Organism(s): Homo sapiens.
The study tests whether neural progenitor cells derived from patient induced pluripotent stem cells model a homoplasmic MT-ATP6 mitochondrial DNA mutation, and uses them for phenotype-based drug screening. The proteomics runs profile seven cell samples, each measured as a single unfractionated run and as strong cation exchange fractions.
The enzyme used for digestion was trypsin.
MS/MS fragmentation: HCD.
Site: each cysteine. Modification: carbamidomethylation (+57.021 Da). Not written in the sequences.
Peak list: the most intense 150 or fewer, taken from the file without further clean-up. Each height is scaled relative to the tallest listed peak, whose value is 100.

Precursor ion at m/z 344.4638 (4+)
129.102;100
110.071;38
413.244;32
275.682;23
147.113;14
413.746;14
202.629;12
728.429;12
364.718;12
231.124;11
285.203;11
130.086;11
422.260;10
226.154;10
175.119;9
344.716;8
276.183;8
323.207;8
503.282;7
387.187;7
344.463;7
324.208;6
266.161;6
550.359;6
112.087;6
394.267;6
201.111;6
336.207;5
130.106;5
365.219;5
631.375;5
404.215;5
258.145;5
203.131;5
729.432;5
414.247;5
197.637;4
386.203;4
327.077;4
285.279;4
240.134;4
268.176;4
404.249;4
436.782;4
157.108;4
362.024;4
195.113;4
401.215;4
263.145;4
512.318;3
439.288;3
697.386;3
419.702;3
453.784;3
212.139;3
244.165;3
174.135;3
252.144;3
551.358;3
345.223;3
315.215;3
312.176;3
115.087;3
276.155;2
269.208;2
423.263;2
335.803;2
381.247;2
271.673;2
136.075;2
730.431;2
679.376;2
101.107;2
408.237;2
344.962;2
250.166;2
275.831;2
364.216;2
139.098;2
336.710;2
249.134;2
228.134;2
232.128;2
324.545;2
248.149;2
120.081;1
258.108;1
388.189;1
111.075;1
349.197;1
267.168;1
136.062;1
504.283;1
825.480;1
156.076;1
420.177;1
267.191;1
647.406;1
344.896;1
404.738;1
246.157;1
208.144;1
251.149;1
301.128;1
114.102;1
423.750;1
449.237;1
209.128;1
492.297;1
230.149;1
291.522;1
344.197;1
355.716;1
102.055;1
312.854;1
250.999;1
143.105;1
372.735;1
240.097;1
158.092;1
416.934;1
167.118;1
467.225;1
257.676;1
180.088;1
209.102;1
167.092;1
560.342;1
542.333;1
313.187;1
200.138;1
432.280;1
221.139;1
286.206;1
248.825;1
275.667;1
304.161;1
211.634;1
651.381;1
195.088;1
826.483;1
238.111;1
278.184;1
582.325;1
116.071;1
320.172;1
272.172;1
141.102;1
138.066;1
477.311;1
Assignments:
147.113,y1 +K
276.155,y2 +E
404.215,y3 +Q
503.282,y4 +V
252.144,y4²⁺
631.375,y5 +K
728.429,y6 +P
364.718,y6²⁺
825.480,y7 +P
413.244,y7²⁺
275.831,y7³⁺
364.216,y9³⁺ +HK
285.203,b2 +RK
143.105,b2²⁺
422.260,b3 +H
211.634,b3²⁺
550.359,b4 +K
275.682,b4²⁺
647.406,b5 +P
372.735,b6²⁺ +P
248.825,b6³⁺
436.782,b7²⁺ +K
291.522,b7³⁺
129.102,y1-H2O
130.086,y1-NH3
258.145,y2-H2O
386.203,y3-H2O
387.187,y3-NH3
355.716,y6-H2O²⁺
267.191,b2-H2O
268.176,b2-NH3
404.249,b3-H2O
202.629,b3-H2O²⁺
267.168,b4-NH3²⁺
477.311,b8-H2O²⁺
394.267,a3
344.463,parent⁴⁺
167.118,internal PP-CO
195.113,internal PP
200.138,internal VQ-CO
226.154,internal KP
228.134,internal VQ
240.097,internal QE-H2O
258.108,internal QE
266.161,internal KH
323.207,internal KPP
582.325,internal PKVQE
679.376,internal PPKVQE
101.107,imm(K)
102.055,imm(E)
110.071,imm(H)
112.087,imm(R-NH3)
111.075,imm(H)+i
130.106,y1-H2O+i
203.131,b3-H2O²⁺+i
276.183,b4²⁺+i
286.206,b2+i
344.716,parent⁴⁺+i
365.219,y6²⁺+i
388.189,y3-NH3+i
413.746,y7²⁺+i
414.247,y7²⁺+2i
423.263,b3+i
504.283,y4+i
551.358,b4+i
729.432,y6+i
730.431,y6+2i
826.483,y7+i
Match: RKHKPPKVQEK, very high
Modifications: none | Calculated mass: 1373.8256 Da | Share of listed intensity explained: 73% | Backbone bonds with an ion: 9 of 10 | Source protein: Alpha-actinin-2 (ACTN2, P35609) | Species: Homo sapiens